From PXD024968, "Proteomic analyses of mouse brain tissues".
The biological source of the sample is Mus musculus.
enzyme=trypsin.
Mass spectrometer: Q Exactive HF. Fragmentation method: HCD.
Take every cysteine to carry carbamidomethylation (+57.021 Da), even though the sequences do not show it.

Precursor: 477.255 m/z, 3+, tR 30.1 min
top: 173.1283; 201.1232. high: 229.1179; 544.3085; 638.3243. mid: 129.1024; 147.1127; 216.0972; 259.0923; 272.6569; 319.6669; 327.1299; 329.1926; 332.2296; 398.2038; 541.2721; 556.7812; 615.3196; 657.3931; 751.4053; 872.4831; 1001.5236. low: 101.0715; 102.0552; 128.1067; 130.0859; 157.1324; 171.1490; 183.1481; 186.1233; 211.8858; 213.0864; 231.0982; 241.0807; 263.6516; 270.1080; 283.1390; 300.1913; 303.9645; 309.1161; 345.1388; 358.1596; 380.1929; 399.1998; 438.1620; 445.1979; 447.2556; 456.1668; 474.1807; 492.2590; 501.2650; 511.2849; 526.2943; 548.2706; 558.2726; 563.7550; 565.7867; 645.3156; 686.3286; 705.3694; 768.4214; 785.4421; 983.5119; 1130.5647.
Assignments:
imm(Q)	101.0715
imm(E)	102.0552
y1-H2O+	129.1024
y1-NH3+	130.0859
y1+	147.1127
a2+	173.1283
internal GK	186.1233
b2+	201.1232
internal PD	213.0864
internal SQ	216.0972
internal VE	229.1179
internal EE-CO	231.0982
internal EE-H2O	241.0807
internal EE	259.0923
y5-H2O++	263.6516
internal PDG	270.1080
y5++	272.6569
b3+	300.1913
internal ESQ-H2O	327.1299
y3+	332.2296
internal ESQ	345.1388
internal VEE	358.1596
internal PDGK	398.2038
y4+	447.2556
internal EESQ	474.1807
y9-H2O++	492.2590
y9++	501.2650
y5-H2O+	526.2943
y5+	544.3085
y10-H2O++	556.7812
b5+	558.2726
y10++	565.7867
y11++	615.3196
b6+	645.3156
y6+	657.3931
y7-NH3+	768.4214
y7+	785.4421
y8+	872.4831
b9+	983.5119
y9+	1001.5236
y10+	1130.5647
Likeliest peptide: SLVEESQLPDGKK
Probability correct: 99%
PTMs: none | Formula: C61H104N16O23 | Explained intensity: 80% | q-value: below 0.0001 | Protein's organism: Mus musculus | Neutral mass: 1428.743 Da
Probably co-isolated: TVLPPDGPR (2+, m/z 476.27): y3+ 329.1926, y5+ 541.2721, y6+ 638.3243, y7+ 751.4053